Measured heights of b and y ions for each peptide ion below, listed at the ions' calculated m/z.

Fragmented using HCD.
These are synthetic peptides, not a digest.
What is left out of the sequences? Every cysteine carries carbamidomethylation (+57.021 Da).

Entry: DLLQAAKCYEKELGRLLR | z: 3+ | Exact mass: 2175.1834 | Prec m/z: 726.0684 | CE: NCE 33
# Mass I ion
175.1190 18 y(1)
229.1183 50 b(2)
342.2024 16 b(3)
364.2505 6 y(6)²⁺
470.2609 4 b(4)
492.8193 10 y(8)²⁺
541.2980 6 b(5)
612.3351 16 b(6)
638.8723 8 y(10)²⁺
718.8876 26 y(11)²⁺
782.9351 30 y(12)²⁺
818.4536 62 y(13)²⁺
853.9722 100 y(14)²⁺
888.4591 2 b(15)²⁺
918.0015 72 y(15)²⁺
974.5435 30 y(16)²⁺
1001.5432 4 b(17)²⁺
//

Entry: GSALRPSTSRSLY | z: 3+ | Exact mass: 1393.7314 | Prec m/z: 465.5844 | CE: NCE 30
# Mass I ion
145.0608 9 b(2)
182.0812 7 y(1)
455.7351 2 y(8)²⁺
485.2831 1 b(5)
533.7856 13 y(9)²⁺
550.7940 2 b(11)²⁺
590.3276 59 y(10)²⁺
607.3360 2 b(12)²⁺
625.3304 4 y(5)
625.8462 100 y(11)²⁺
669.3679 3 b(7)
726.3781 2 y(6)
813.4101 1 y(7)
910.4629 6 y(8)
//

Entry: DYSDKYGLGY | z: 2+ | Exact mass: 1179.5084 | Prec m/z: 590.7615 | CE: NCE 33
# Mass I ion
182.0812 100 y(1)
239.1026 61 y(2)
279.0975 32 b(2)
352.1867 4 y(3)
366.1296 6 b(3)
409.2082 3 y(4)
481.1565 3 b(4)
533.2480 4 y(9)²⁺
572.2715 15 y(5)
700.3665 16 y(6)
772.3148 5 b(6)
815.3934 21 y(7)
829.3363 12 b(7)
902.4254 84 y(8)
942.4203 6 b(8)
999.4418 6 b(9)
//

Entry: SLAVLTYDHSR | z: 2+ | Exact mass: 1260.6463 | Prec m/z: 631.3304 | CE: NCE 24
# Mass I ion
175.1190 3 y(1)
201.1234 42 b(2)
262.1510 7 y(2)
272.1605 100 b(3)
371.2289 59 b(4)
389.6776 4 y(6)²⁺
399.2099 14 y(3)
446.2196 18 y(7)²⁺
484.3130 16 b(5)
495.7538 39 y(8)²⁺
514.2368 15 y(4)
531.2723 87 y(9)²⁺
585.3607 6 b(6)
587.8144 6 y(10)²⁺
677.3002 35 y(5)
778.3478 83 y(6)
891.4319 89 y(7)
990.5003 21 y(8)
1000.5098 2 b(9)
1061.5375 23 y(9)
1087.5419 1 b(10)
//

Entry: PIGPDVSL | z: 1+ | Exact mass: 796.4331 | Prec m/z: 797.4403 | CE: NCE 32
# Mass I ion
211.1441 30 b(2)
219.1339 11 y(2)
268.1656 31 b(3)
318.2024 8 y(3)
433.2293 2 y(4)
480.2453 100 b(5)
530.2820 58 y(5)
579.3137 59 b(6)
587.3035 62 y(6)
666.3457 19 b(7)
700.3876 17 y(7)
//

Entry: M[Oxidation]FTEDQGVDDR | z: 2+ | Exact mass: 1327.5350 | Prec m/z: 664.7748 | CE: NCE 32
# Mass I ion
175.1190 51 y(1)
290.1459 56 y(2)
295.1111 67 b(2)
396.1588 20 b(3)
405.1729 25 y(3)
504.2412 6 y(4)
561.2627 44 y(5)
689.3213 42 y(6)
804.3483 50 y(7)
933.3908 51 y(8)
1034.4385 100 y(9)
1181.5070 15 y(10)
//

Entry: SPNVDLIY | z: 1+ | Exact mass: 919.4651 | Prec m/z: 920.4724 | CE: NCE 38
# Mass I ion
182.0812 2 y(1)
185.0921 81 b(2)
295.1652 3 y(2)
299.1350 85 b(3)
398.2034 41 b(4)
513.2303 100 b(5)
626.3144 11 b(6)
//

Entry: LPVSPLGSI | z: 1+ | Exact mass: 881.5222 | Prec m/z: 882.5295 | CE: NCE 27
# Mass I ion
211.1441 12 b(2)
276.1554 2 y(3)
310.2125 4 b(3)
389.2395 2 y(4)
397.2445 19 b(4)
486.2922 100 y(5)
494.2973 9 b(5)
573.3243 47 y(6)
607.3813 19 b(6)
664.4028 12 b(7)
672.3926 1 y(7)
751.4349 15 b(8)
769.4454 20 y(8)
//

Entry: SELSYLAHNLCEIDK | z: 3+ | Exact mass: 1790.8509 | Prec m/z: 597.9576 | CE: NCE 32
# Mass I ion
147.1128 17 y(1)
217.0819 100 b(2)
262.1397 30 y(2)
330.1660 7 b(3)
375.2238 10 y(3)
504.2664 5 y(4)
514.7451 27 y(8)²⁺
550.2637 22 y(9)²⁺
606.8057 23 y(10)²⁺
664.2971 12 y(5)
688.3373 27 y(11)²⁺
731.8534 62 y(12)²⁺
777.3811 10 y(6)
788.3954 58 y(13)²⁺
852.9167 2 y(14)²⁺
891.4241 25 y(7)
1028.4829 26 y(8)
1099.5200 24 y(9)
1212.6041 6 y(10)
1375.6675 1 y(11)
//

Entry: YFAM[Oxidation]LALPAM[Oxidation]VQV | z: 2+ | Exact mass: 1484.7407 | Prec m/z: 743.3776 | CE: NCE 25
# Mass I ion
246.1448 26 y(2)
311.1390 4 b(2)
345.2133 10 y(3)
382.1761 5 b(3)
492.2487 5 y(4)
529.2115 8 b(4)
642.2956 10 b(5)
660.3385 100 y(6)
713.3327 42 b(6)
773.4226 22 y(7)
826.4167 67 b(7)
844.4597 4 y(8)
994.5067 10 b(9)
1141.5420 18 b(10)
1240.6105 14 b(11)
//

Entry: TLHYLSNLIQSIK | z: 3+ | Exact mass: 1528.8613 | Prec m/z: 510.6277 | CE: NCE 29
# Mass I ion
147.1128 14 y(1)
215.1390 2 b(2)
238.1474 2 y(4)²⁺
260.1969 8 y(2)
294.6894 8 y(5)²⁺
314.6763 2 b(5)²⁺
347.2289 23 y(3)
351.2314 5 y(6)²⁺
352.1979 16 b(3)
358.1923 3 b(6)²⁺
415.2138 6 b(7)²⁺
471.7558 5 b(8)²⁺
475.2875 86 y(4)
515.2612 16 b(4)
588.3715 100 y(5)
628.3453 20 b(5)
658.3721 1 y(11)²⁺
701.4556 22 y(6)
715.3774 11 b(6)
815.4985 7 y(7)
829.4203 40 b(7)
902.5306 2 y(8)
942.5043 29 b(8)
//

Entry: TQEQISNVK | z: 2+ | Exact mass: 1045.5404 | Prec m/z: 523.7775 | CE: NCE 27
# Mass I ion
147.1128 13 y(1)
230.1135 68 b(2)
246.1812 7 y(2)
359.1561 13 b(3)
360.2242 7 y(3)
447.2562 31 y(4)
473.2536 7 y(8)²⁺
487.2147 9 b(4)
560.3402 20 y(5)
600.2988 5 b(5)
687.3308 1 b(6)
688.3988 21 y(6)
801.3737 2 b(7)
817.4414 100 y(7)
900.4421 4 b(8)
945.5000 2 y(8)
//

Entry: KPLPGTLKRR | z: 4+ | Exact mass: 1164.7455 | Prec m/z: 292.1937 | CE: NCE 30
# Mass I ion
175.1190 45 y(1)
226.1550 60 b(2)
276.5118 14 y(7)³⁺
286.7032 18 y(4)²⁺
337.2270 25 y(5)²⁺
339.2391 54 b(3)
365.7378 100 y(6)²⁺
414.2641 85 y(7)²⁺
459.3150 6 y(3)
//

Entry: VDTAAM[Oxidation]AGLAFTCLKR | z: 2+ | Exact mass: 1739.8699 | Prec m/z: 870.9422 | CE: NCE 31
# Mass I ion
175.1190 36 y(1)
215.1026 19 b(2)
303.2139 12 y(2)
316.1503 32 b(3)
387.1874 16 b(4)
416.2980 5 y(3)
458.2245 23 b(5)
533.2973 4 y(9)²⁺
568.8159 2 y(10)²⁺
576.3286 16 y(4)
605.2599 9 b(6)
642.3336 12 y(11)²⁺
676.2971 7 b(7)
677.3763 24 y(5)
677.8521 15 y(12)²⁺
713.3707 8 y(13)²⁺
733.3185 5 b(8)
763.8945 17 y(14)²⁺
821.4080 7 y(15)²⁺
824.4447 48 y(6)
846.4026 3 b(9)
895.4818 80 y(7)
917.4397 3 b(10)
1008.5659 25 y(8)
1065.5874 100 y(9)
1136.6245 81 y(10)
1283.6599 22 y(11)
1354.6970 17 y(12)
1425.7341 3 y(13)
//